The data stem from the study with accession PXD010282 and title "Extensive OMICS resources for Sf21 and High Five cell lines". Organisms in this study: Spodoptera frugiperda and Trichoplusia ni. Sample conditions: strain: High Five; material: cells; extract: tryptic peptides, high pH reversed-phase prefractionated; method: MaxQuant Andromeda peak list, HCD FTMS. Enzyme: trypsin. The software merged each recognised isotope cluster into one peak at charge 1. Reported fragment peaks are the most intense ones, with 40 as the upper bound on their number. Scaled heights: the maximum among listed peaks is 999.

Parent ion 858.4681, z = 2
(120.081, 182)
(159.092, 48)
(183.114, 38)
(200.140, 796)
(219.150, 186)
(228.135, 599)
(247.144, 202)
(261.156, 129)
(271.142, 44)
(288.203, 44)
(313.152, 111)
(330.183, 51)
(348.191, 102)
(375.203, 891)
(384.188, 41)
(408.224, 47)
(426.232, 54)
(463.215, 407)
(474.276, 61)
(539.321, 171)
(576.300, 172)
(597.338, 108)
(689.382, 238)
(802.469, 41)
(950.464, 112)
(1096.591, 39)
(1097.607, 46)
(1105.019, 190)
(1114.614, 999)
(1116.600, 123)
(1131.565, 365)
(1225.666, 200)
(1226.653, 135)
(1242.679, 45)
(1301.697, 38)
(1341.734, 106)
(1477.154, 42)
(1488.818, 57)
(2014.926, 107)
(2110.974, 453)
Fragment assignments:
y2 +NK: 261.156
y3 +S: 348.191
y4 +N[+0.9840]: 463.215
y5 +I: 576.300
y6 +L: 689.382
y7 +I: 802.469
y10 +PNT: 1114.614
y11 +Q: 1242.679
y12 +V: 1341.734
y13 +F: 1488.818
b2 +NI: 228.135
b3 +F: 375.203
b4 +V: 474.276
y10-H2O: 1096.591
a2: 200.140
int FV-CO: 219.150
int FV: 247.144
int PNT: 313.152
int PNTIL: 539.321
imm F: 120.081
Proposed sequence: NIFVQPNTILIN[+0.9840]SNK [0.99]
Monoisotopic mass: 1714.9254 Da; Precursor mass error: -2.2 ppm; Bond coverage: 10 of 14; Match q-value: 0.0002; Protein match: Dipeptidyl peptidase 3 (LOC113495042, A0A7E5VMK3); Neutral mass: 1714.922 Da; Residues whose order the peaks leave open: N1-I2, P6-T8, N14-K15